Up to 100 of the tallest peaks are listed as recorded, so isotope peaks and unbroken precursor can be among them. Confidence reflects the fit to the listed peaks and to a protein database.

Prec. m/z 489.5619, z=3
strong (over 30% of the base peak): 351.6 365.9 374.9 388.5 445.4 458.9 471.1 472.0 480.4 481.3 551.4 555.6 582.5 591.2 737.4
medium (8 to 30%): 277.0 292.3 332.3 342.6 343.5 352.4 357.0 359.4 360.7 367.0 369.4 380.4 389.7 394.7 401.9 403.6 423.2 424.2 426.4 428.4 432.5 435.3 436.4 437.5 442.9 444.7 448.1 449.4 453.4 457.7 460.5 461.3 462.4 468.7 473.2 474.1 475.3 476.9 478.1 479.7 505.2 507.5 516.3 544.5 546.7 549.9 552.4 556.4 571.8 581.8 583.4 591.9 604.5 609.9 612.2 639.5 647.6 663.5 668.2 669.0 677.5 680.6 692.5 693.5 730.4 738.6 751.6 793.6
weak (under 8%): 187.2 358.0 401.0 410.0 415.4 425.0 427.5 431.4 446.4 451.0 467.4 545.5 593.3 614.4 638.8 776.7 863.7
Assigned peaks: none made
First choice: unknown
Precursor neutral mass: 1465.664 Da

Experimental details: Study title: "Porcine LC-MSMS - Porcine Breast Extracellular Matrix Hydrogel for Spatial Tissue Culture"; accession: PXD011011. The analysed material came from Sus scrofa domesticus. The sample was digested using trypsin. MS instrument: LTQ Orbitrap Elite. Fragment masses are of low resolution, good to about 0.5 m/z.